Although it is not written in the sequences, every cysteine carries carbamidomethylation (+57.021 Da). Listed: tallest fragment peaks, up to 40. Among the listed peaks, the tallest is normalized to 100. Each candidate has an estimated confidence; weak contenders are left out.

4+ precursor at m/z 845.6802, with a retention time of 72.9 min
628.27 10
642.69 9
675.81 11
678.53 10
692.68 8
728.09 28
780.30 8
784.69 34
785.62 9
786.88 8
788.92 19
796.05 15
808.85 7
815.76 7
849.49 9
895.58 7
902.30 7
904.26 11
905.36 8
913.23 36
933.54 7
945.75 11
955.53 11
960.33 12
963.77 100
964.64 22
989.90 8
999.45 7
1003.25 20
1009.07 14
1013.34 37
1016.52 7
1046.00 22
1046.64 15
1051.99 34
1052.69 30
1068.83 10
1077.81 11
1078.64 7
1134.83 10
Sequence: LLEEQKEELNEVTQELAESEHENTLLRR
P(correct): 0.90
Modified residues: none
Monoisotopic mass: 3378.6903 Da
Precursor mass error: +0.4 ppm
Species: Gallus gallus
Neutral mass: 3378.692 Da
Order not fixed by the main ion series: E4-E8, V12-T13, Q14-E15, L16-R28
Assignments:
* 675.81 = y17^3
* 678.53 = b11^2
* 728.09 = b12^2 or y12^2
* 784.69 = y13^2
* 913.23 = y15^2
* 963.77 = y16^2 or b16^2
* 999.45 = b8
* 1009.07 = y25^3
* 1013.34 = y17^2
* 1051.99 = y26^3
* 1077.81 = y18^2
* 1134.83 = y19^2

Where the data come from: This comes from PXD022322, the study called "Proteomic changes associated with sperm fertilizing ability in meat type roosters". Species: Gallus gallus. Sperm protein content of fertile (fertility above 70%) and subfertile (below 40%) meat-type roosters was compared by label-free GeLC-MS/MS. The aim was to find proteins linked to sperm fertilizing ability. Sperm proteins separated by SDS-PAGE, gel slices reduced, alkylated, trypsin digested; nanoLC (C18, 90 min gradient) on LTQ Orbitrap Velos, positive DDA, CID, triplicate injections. Sample details: material: spermatozoa. Digestion protease: trypsin. Measured on LTQ Orbitrap Velos. Fragment tolerance: 0.5 m/z.